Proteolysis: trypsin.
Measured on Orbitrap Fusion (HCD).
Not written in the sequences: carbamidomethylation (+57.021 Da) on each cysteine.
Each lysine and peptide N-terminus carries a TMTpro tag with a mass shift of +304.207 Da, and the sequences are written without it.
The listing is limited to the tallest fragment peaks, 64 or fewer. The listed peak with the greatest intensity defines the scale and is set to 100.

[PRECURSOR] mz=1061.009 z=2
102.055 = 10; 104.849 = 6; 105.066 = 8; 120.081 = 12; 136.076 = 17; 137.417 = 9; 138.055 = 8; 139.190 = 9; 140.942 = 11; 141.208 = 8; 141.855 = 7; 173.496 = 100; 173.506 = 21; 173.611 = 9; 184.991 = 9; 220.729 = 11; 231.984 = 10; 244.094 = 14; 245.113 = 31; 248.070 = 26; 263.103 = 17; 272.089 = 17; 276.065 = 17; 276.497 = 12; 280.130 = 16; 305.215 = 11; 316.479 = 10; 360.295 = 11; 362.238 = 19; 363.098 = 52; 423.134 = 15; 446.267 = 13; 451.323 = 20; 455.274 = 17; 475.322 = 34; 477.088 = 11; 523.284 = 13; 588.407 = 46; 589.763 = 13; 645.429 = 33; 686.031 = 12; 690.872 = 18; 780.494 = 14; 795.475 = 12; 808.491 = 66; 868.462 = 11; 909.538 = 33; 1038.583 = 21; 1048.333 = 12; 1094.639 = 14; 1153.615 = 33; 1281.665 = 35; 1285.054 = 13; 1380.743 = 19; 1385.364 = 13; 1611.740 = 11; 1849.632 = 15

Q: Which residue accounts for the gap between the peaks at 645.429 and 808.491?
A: The gap amounts to 163.062; the matching residue is tyrosine (Y) at residue mass 163.063.

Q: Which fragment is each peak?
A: y2 (280.130); b1 (362.238); b2 (475.322); b3 (588.407); b4 (645.429); b5 (808.491); b6 (909.538); b7 (1038.583); b8 (1153.615); b9 (1281.665); b10 (1380.743); y2-NH3 (263.103); a5 (780.494); int(SCD) (363.098); int(CDF) (423.134); immonium E (102.055); immonium F (120.081); immonium Y (136.076); cleaved tag (305.215)

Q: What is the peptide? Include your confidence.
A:
1. GILGYTEDQVVSCDFN	secure, 99%

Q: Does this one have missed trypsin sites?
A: Zero missed sites.

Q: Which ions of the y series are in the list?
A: y2.